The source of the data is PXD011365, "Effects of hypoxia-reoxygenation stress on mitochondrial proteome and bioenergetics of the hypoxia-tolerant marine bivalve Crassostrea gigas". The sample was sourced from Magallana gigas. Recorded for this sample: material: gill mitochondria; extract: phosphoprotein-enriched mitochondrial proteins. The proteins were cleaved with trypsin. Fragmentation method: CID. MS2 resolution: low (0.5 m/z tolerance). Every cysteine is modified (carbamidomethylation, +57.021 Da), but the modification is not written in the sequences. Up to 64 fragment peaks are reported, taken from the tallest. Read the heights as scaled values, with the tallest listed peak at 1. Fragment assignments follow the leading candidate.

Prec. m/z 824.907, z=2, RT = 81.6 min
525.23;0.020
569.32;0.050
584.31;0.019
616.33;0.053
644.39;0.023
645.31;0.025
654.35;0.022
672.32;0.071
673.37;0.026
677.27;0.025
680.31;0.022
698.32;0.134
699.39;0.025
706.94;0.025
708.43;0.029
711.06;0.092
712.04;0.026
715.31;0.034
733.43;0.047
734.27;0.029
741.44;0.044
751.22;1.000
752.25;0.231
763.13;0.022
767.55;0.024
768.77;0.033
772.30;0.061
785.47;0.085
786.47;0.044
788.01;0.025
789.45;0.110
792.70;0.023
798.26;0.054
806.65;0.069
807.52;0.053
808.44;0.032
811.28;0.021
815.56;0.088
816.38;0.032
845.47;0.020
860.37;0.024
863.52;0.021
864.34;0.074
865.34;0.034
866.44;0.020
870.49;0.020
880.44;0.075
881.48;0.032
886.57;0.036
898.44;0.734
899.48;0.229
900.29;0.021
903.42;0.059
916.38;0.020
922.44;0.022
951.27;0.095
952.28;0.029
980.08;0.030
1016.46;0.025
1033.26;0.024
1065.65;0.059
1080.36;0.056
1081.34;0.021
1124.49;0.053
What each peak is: 525.23 (y5), 751.22 (y7 +PE), 864.34 (y8 +L), 951.27 (y9 +S), 1080.36 (y10 +E), 569.32 (b5), 698.32 (b6 +E), 785.47 (b7 +S), 898.44 (b8 +L), 1124.49 (b10 +PE), 680.31 (b6-H2O), 880.44 (b8-H2O), 815.56 (precursor-H2O(2+)), 699.39 (b6 13C), 752.25 (y7 13C), 786.47 (b7 13C), 865.34 (y8 13C), 899.48 (b8 13C), 952.28 (y9 13C), 1081.34 (y10 13C)
Possible sequences:
- LLKDVESLPESNSSM, 0.99
Modifications: none
Intensity explained: 66%
Backbone bonds with an ion: 5 of 14
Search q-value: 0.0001
Protein match: EF-hand domain-containing protein (A0A8W8MDN1)
Position in protein: 391-405
Measured neutral mass: 1647.799 Da
Order not shown by the fragments: L1-V5, P9-E10, S11-M15